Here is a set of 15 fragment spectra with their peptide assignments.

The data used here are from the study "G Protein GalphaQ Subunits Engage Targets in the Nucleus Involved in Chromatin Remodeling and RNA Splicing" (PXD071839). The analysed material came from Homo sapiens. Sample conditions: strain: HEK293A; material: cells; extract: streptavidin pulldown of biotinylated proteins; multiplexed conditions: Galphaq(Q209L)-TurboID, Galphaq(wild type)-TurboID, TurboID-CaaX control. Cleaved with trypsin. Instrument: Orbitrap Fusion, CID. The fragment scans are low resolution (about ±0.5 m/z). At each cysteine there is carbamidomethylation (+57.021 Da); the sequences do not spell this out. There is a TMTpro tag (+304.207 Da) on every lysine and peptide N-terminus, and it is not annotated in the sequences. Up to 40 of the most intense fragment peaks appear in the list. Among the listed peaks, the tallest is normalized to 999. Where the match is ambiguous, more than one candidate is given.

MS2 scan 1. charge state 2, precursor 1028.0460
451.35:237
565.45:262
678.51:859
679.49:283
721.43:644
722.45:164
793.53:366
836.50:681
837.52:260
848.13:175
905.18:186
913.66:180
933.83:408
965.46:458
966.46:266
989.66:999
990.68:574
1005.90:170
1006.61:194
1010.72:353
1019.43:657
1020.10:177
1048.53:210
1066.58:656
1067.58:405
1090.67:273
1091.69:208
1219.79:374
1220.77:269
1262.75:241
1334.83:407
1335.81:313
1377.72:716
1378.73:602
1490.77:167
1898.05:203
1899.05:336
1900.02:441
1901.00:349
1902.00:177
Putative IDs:
- TAEDDETPVDLNK	99%
Molecular formula: C75[13C]14H145N17[15N]4O33; Theoretical neutral mass: 2054.0665 Da; Share of listed intensity explained: 78%; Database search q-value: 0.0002
Matched peaks:
| m/z | ion |
|---|---|
| 451.35 | y(1)+ |
| 565.45 | y(2)+ |
| 678.51 | y(3)+ |
| 793.53 | y(4)+ |
| 989.66 | y(6)+ |
| 1090.67 | y(7)+ |
| 1219.79 | y(8)+ |
| 1334.83 | y(9)+ |
| 721.43 | b(4)+ |
| 836.50 | b(5)+ |
| 965.46 | b(6)+ |
| 1066.58 | b(7)+ |
| 1262.75 | b(9)+ |
| 1377.72 | b(10)+ |
| 1490.77 | b(11)+ |
| 1048.53 | b(7)-H2O+ |
| 1019.43 | precursor-H2O++ |
| 679.49 | y(3)+ isotope |
| 722.45 | b(4)+ isotope |
| 837.52 | b(5)+ isotope |
| 966.46 | b(6)+ isotope |
| 990.68 | y(6)+ isotope |
| 1067.58 | b(7)+ isotope |
| 1091.69 | y(7)+ isotope |
| 1220.77 | y(8)+ isotope |
| 1335.81 | y(9)+ isotope |
| 1378.73 | b(10)+ isotope |

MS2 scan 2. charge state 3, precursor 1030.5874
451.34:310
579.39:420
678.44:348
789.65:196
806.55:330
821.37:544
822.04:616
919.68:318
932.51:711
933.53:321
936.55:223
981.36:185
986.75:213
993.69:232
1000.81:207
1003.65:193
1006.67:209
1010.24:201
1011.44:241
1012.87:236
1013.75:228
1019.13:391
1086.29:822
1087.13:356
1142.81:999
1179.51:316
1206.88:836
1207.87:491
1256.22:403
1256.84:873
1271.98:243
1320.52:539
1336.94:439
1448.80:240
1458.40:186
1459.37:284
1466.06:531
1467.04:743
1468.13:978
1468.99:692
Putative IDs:
- LMALGPIRLEQDQTTAQLQVQK	99%
Molecular formula: C123[13C]14H235N33[15N]4O40S; Theoretical neutral mass: 3088.7564 Da; Share of listed intensity explained: 43%; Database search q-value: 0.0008
Matched peaks:
| m/z | ion |
|---|---|
| 451.34 | y(1)+ |
| 579.39 | y(2)+ |
| 678.44 | y(3)+ |
| 806.55 | y(4)+ |
| 919.68 | y(5)+ |
| 1448.80 | y(10)+ |
| 1179.51 | y(18)++ |
| 1336.94 | y(21)++ |
| 1000.81 | b(7)+ |
| 821.37 | b(12)++ |
| 986.75 | b(15)++ |
| 1086.29 | b(17)++ |
| 1142.81 | b(18)++ |
| 1206.88 | b(19)++ |
| 1256.22 | b(20)++ |
| 1320.52 | b(21)++ |

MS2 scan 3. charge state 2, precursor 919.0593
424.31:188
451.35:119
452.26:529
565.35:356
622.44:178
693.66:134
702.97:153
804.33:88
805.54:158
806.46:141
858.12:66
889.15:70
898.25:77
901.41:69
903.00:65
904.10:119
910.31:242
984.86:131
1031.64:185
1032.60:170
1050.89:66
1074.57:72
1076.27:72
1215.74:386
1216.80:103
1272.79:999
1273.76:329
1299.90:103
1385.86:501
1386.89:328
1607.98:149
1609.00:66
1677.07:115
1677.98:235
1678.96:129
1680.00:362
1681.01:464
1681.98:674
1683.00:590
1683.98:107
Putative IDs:
- FIGPSPEVVRK	99%
Molecular formula: C73[13C]14H143N17[15N]4O21; Theoretical neutral mass: 1836.1118 Da; Share of listed intensity explained: 50%; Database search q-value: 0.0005
Matched peaks:
| m/z | ion |
|---|---|
| 451.35 | y(1)+ |
| 805.54 | y(4)+ |
| 1031.64 | y(6)+ |
| 1215.74 | y(8)+ |
| 1272.79 | y(9)+ |
| 1385.86 | y(10)+ |
| 693.66 | y(10)++ |
| 452.26 | b(1)+ |
| 565.35 | b(2)+ |
| 622.44 | b(3)+ |
| 1032.60 | b(7)+ |
| 424.31 | a(1)+ |
| 910.31 | precursor-H2O++ |
| 1216.80 | y(8)+ isotope |
| 1273.76 | y(9)+ isotope |

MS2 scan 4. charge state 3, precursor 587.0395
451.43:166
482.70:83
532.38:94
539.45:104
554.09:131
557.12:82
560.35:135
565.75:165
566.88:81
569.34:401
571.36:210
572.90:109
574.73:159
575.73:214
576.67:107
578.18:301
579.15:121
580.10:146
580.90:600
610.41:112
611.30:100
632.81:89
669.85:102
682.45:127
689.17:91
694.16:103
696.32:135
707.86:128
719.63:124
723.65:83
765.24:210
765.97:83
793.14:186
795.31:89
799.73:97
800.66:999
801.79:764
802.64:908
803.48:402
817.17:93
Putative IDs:
- KVQLACK	90%
Molecular formula: C60[13C]21H142N14[15N]6O19S; Theoretical neutral mass: 1758.1007 Da; Share of listed intensity explained: 5%; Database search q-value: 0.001
Matched peaks:
| m/z | ion |
|---|---|
| 451.43 | y(1)+ |
| 682.45 | y(3)+ |
| 539.45 | b(4)++ |

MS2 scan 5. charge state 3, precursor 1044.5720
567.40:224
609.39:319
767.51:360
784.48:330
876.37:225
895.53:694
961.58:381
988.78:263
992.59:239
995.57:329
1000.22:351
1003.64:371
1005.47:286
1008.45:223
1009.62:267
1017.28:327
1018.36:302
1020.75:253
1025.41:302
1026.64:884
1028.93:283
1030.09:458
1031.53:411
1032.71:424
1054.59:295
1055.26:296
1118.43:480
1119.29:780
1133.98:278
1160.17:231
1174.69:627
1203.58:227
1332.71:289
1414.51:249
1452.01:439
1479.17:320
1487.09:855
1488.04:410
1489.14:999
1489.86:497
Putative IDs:
- YVTVQPYTSQSKDEIGFEK	99%
Molecular formula: C124[13C]21H226N26[15N]6O43; Theoretical neutral mass: 3130.7008 Da; Share of listed intensity explained: 29%; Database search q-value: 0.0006
Matched peaks:
| m/z | ion |
|---|---|
| 784.48 | y(4)+ |
| 1026.64 | y(6)+ |
| 1119.29 | y(14)++ |
| 567.40 | b(2)+ |
| 767.51 | b(4)+ |
| 992.59 | b(6)+ |
| 1118.43 | b(14)++ |
| 1174.69 | b(15)++ |
| 1203.58 | b(16)++ |
| 1008.45 | y(6)-H2O+ |
| 1009.62 | y(6)-NH3+ |

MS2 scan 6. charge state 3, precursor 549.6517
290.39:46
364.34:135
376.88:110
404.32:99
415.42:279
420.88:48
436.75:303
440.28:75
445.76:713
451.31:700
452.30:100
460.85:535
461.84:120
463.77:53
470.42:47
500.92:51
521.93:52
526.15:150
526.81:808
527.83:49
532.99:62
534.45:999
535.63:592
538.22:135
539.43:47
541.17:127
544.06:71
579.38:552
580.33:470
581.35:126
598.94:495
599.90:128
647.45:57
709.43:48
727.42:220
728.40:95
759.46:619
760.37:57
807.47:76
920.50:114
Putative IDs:
- TLQCLFEK	99%
Molecular formula: C62[13C]14H125N13[15N]4O20S; Theoretical neutral mass: 1645.9359 Da; Share of listed intensity explained: 39%; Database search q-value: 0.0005
Matched peaks:
| m/z | ion |
|---|---|
| 451.31 | y(1)+ |
| 727.42 | y(3)+ |
| 364.34 | y(3)++ |
| 420.88 | y(4)++ |
| 500.92 | y(5)++ |
| 647.45 | b(3)+ |
| 807.47 | b(4)+ |
| 404.32 | b(4)++ |
| 920.50 | b(5)+ |
| 460.85 | b(5)++ |
| 534.45 | b(6)++ |
| 598.94 | b(7)++ |
| 709.43 | y(3)-H2O+ |
| 452.30 | y(1)+ isotope |
| 728.40 | y(3)+ isotope |

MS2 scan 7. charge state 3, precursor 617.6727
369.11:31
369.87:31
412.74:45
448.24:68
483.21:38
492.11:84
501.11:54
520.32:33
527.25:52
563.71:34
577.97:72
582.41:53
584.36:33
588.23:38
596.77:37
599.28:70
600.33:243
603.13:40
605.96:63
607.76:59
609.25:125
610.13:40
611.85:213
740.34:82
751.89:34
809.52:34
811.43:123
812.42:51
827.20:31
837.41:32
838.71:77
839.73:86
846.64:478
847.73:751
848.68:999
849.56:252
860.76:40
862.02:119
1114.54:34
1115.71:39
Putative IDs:
- KSASATSSSSSSR	90%
Molecular formula: C62[13C]14H133N19[15N]4O29; Theoretical neutral mass: 1849.9991 Da; Share of listed intensity explained: 10%; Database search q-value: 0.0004
Matched peaks:
| m/z | ion |
|---|---|
| 1114.54 | y(12)+ |
| 412.74 | b(2)++ |
| 492.11 | b(4)++ |
| 577.97 | b(6)++ |
| 751.89 | b(10)++ |
| 611.85 | precursor-H2O+++ |

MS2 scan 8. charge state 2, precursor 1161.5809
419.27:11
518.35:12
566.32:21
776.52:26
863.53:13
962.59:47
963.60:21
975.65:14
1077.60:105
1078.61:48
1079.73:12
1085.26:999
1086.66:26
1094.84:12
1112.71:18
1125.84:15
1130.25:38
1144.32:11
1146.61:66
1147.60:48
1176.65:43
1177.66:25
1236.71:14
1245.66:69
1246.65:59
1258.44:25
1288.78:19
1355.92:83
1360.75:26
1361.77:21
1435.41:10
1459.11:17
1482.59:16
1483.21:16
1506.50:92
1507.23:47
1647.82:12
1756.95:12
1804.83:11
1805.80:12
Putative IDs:
- NVSAGTQDVPSPPSDYVER	90%
Molecular formula: C93[13C]7H157N25[15N]2O36; Theoretical neutral mass: 2321.1460 Da; Share of listed intensity explained: 24%; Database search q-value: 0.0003
Matched peaks:
| m/z | ion |
|---|---|
| 566.32 | y(4)+ |
| 1146.61 | y(10)+ |
| 1245.66 | y(11)+ |
| 419.27 | b(1)+ |
| 518.35 | b(2)+ |
| 1077.60 | b(8)+ |
| 1176.65 | b(9)+ |
| 1756.95 | b(15)+ |
| 1078.61 | b(8)+ isotope |
| 1147.60 | y(10)+ isotope |
| 1177.66 | b(9)+ isotope |
| 1246.65 | y(11)+ isotope |

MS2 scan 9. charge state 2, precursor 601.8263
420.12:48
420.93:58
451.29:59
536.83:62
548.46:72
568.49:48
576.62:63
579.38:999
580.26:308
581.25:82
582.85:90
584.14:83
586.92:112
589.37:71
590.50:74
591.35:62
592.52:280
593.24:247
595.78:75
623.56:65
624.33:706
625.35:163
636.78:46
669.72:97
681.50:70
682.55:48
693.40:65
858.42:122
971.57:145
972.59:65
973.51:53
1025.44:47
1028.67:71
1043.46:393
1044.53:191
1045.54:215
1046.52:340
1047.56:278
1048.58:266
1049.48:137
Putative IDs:
- GFDSFLGR	95%
Molecular formula: C49[13C]7H84N12[15N]2O15; Theoretical neutral mass: 1201.6416 Da; Share of listed intensity explained: 41%; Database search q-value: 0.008
Matched peaks:
| m/z | ion |
|---|---|
| 579.38 | y(5)+ |
| 624.33 | b(3)+ |
| 858.42 | b(5)+ |
| 971.57 | b(6)+ |
| 1028.67 | b(7)+ |
| 693.40 | b(4)-H2O+ |
| 580.26 | y(5)+ isotope |
| 625.35 | b(3)+ isotope |
| 972.59 | b(6)+ isotope |

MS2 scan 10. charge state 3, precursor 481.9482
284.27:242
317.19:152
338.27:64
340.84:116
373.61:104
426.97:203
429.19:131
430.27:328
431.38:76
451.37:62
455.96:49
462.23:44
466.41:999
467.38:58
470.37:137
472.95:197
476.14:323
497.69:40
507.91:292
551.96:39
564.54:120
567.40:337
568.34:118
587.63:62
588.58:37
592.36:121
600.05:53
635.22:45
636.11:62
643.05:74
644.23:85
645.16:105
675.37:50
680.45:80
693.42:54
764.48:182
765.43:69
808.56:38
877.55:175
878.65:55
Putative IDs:
- TGETALHLAAR	99%
Molecular formula: C56[13C]7H107N17[15N]2O19; Theoretical neutral mass: 1442.8166 Da; Share of listed intensity explained: 56%; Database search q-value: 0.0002
Matched peaks:
| m/z | ion |
|---|---|
| 317.19 | y(3)+ |
| 430.27 | y(4)+ |
| 567.40 | y(5)+ |
| 284.27 | y(5)++ |
| 680.45 | y(6)+ |
| 340.84 | y(6)++ |
| 426.97 | y(8)++ |
| 592.36 | b(3)+ |
| 693.42 | b(4)+ |
| 764.48 | b(5)+ |
| 877.55 | b(6)+ |
| 507.91 | b(7)++ |
| 564.54 | b(8)++ |
| 600.05 | b(9)++ |
| 675.37 | b(4)-H2O+ |
| 476.14 | precursor-H2O+++ |
| 431.38 | y(4)+ isotope |
| 568.34 | y(5)+ isotope |
| 765.43 | b(5)+ isotope |
| 878.65 | b(6)+ isotope |

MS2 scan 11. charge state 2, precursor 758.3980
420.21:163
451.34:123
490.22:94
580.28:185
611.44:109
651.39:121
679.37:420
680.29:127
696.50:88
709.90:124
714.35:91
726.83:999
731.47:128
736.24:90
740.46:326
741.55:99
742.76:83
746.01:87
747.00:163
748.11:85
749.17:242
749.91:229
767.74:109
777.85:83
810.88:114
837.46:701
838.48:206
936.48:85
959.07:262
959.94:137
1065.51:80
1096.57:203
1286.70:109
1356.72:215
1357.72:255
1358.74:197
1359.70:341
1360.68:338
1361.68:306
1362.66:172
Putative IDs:
- DCVPECK	99%
Molecular formula: C51[13C]14H108N12[15N]4O20S2; Theoretical neutral mass: 1514.7718 Da; Share of listed intensity explained: 36%; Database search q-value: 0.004
Matched peaks:
| m/z | ion |
|---|---|
| 451.34 | y(1)+ |
| 611.44 | y(2)+ |
| 740.46 | y(3)+ |
| 837.46 | y(4)+ |
| 936.48 | y(5)+ |
| 1096.57 | y(6)+ |
| 420.21 | b(1)+ |
| 580.28 | b(2)+ |
| 679.37 | b(3)+ |
| 1065.51 | b(6)+ |
| 651.39 | a(3)+ |
| 680.29 | b(3)+ isotope |
| 741.55 | y(3)+ isotope |
| 838.48 | y(4)+ isotope |

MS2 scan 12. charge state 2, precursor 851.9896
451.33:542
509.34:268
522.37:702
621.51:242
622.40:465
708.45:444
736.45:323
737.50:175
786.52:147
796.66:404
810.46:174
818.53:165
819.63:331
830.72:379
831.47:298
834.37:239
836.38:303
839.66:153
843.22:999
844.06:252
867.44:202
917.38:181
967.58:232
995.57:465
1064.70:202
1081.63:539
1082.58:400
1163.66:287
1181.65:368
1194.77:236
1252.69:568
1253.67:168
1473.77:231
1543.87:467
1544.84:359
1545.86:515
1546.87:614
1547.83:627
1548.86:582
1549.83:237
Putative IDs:
- GFINMQSVAK	99%
Molecular formula: C64[13C]14H129N15[15N]4O20S; Theoretical neutral mass: 1701.9733 Da; Share of listed intensity explained: 55%; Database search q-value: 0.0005
Matched peaks:
| m/z | ion |
|---|---|
| 451.33 | y(1)+ |
| 522.37 | y(2)+ |
| 621.51 | y(3)+ |
| 708.45 | y(4)+ |
| 836.38 | y(5)+ |
| 967.58 | y(6)+ |
| 1081.63 | y(7)+ |
| 1194.77 | y(8)+ |
| 509.34 | b(2)+ |
| 622.40 | b(3)+ |
| 736.45 | b(4)+ |
| 867.44 | b(5)+ |
| 995.57 | b(6)+ |
| 1181.65 | b(8)+ |
| 1252.69 | b(9)+ |
| 818.53 | y(5)-H2O+ |
| 1163.66 | b(8)-H2O+ |
| 1064.70 | b(7)-H2O+ or y(7)-NH3+ |
| 843.22 | precursor-H2O++ |
| 737.50 | b(4)+ isotope |
| 1253.67 | b(9)+ isotope |

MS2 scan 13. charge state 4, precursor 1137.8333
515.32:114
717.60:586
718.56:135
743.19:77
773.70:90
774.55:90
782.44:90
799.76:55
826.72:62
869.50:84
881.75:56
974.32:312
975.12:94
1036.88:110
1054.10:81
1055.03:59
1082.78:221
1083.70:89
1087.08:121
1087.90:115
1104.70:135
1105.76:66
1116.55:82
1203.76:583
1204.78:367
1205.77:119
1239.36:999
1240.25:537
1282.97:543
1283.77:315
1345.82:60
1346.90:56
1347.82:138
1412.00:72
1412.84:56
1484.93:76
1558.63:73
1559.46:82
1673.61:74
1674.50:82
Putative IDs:
- IELLTTEVPLALEEESPSEGCPSSEIPMEKEPGEGR	90%
Molecular formula: C183[13C]14H321N43[15N]4O70S2; Theoretical neutral mass: 4547.2796 Da; Share of listed intensity explained: 67%; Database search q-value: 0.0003
Matched peaks:
| m/z | ion |
|---|---|
| 515.32 | y(5)+ |
| 717.60 | y(10)++ |
| 974.32 | y(15)++ |
| 1054.10 | y(16)++ |
| 1082.78 | y(17)++ |
| 1239.36 | y(20)++ |
| 826.72 | y(20)+++ |
| 1282.97 | y(21)++ |
| 1412.00 | y(23)++ |
| 1673.61 | y(28)++ |
| 773.70 | b(4)+ |
| 1104.70 | b(7)+ |
| 1203.76 | b(8)+ |
| 1484.93 | b(11)+ |
| 743.19 | b(11)++ |
| 799.76 | b(12)++ |
| 1036.88 | b(16)++ |
| 1558.63 | b(26)++ |
| 1559.46 | y(26)-H2O++ |
| 1105.76 | b(7)+ isotope |
| 1204.78 | b(8)+ isotope |

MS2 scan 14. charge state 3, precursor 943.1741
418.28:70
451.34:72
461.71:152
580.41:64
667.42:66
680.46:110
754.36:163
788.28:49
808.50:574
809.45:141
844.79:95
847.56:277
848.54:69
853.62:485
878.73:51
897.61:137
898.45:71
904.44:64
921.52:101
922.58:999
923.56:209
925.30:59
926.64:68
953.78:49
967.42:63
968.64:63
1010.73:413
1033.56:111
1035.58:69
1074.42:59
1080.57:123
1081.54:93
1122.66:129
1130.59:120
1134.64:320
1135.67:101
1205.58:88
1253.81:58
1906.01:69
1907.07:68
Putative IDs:
- IYVQPQTPQSQMSLPASSEK	99%
Molecular formula: C112[13C]14H205N27[15N]4O39S; Theoretical neutral mass: 2826.5083 Da; Share of listed intensity explained: 81%; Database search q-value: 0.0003
Matched peaks:
| m/z | ion |
|---|---|
| 451.34 | y(1)+ |
| 580.41 | y(2)+ |
| 667.42 | y(3)+ |
| 754.36 | y(4)+ |
| 922.58 | y(6)+ |
| 461.71 | y(6)++ |
| 1035.58 | y(7)+ |
| 1122.66 | y(8)+ |
| 1253.81 | y(9)+ |
| 847.56 | y(13)++ |
| 1010.73 | y(16)++ |
| 1074.42 | y(17)++ |
| 1205.58 | y(19)++ |
| 418.28 | b(1)+ |
| 680.46 | b(3)+ |
| 808.50 | b(4)+ |
| 1033.56 | b(6)+ |
| 1134.64 | b(7)+ |
| 788.28 | b(11)++ |
| 853.62 | b(12)++ |
| 1906.01 | b(14)+ |
| 904.44 | y(6)-H2O+ |
| 809.45 | b(4)+ isotope |
| 923.56 | y(6)+ isotope |
| 1135.67 | b(7)+ isotope |
| 1907.07 | b(14)+ isotope |

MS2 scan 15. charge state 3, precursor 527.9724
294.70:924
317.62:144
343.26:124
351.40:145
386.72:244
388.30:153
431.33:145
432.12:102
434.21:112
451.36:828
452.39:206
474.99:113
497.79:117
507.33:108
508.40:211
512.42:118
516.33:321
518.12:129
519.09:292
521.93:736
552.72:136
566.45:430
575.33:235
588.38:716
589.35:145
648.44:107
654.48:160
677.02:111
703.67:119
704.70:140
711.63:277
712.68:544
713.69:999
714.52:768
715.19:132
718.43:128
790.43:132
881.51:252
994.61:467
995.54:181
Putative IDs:
- ELSSCIHK	99%
Molecular formula: C56[13C]14H118N14[15N]4O20S; Theoretical neutral mass: 1580.8842 Da; Share of listed intensity explained: 48%; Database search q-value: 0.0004
Matched peaks:
| m/z | ion |
|---|---|
| 451.36 | y(1)+ |
| 588.38 | y(2)+ |
| 294.70 | y(2)++ |
| 351.40 | y(3)++ |
| 431.33 | y(4)++ |
| 474.99 | y(5)++ |
| 434.21 | b(1)+ |
| 881.51 | b(5)+ |
| 994.61 | b(6)+ |
| 497.79 | b(6)++ |
| 566.45 | b(7)++ |
| 521.93 | precursor-H2O+++ |
| 452.39 | y(1)+ isotope |
| 589.35 | y(2)+ isotope |
| 995.54 | b(6)+ isotope |